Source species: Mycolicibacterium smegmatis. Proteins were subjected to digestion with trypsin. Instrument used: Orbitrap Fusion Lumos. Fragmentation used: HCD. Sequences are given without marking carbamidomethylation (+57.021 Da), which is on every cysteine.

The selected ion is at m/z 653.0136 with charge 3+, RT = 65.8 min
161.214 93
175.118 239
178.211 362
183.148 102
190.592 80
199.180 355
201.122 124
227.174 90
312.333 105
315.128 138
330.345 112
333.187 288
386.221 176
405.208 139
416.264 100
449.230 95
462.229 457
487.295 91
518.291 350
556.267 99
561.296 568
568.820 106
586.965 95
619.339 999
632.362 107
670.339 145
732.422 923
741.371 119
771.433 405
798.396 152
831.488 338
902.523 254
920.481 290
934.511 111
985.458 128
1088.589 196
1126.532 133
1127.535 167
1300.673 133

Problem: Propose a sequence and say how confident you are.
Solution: ADLEAGLAGADAAVITLTER (confidence 0.99)

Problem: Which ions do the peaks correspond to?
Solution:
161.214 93 unassigned
175.118 239 y1
178.211 362 unassigned
183.148 102 unassigned
190.592 80 unassigned
199.180 355 unassigned
201.122 124 unassigned
227.174 90 unassigned
312.333 105 unassigned
315.128 138 int. AGAD
330.345 112 unassigned
333.187 288 unassigned
386.221 176 unassigned
405.208 139 y3
416.264 100 unassigned
449.230 95 unassigned
462.229 457 unassigned
487.295 91 unassigned
518.291 350 y4
556.267 99 unassigned
561.296 568 unassigned
568.820 106 unassigned
586.965 95 unassigned
619.339 999 y5
632.362 107 unassigned
670.339 145 b7
732.422 923 y6
741.371 119 b8
771.433 405 unassigned
798.396 152 b9
831.488 338 y7
902.523 254 y8
920.481 290 unassigned
934.511 111 unassigned
985.458 128 unassigned
1088.589 196 y10
1126.532 133 b13
1127.535 167 b13 M+1
1300.673 133 unassigned

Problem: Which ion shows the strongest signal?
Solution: The signal at m/z 619.339 is annotated y5: the last 5 residues (TLTER), charge 1+.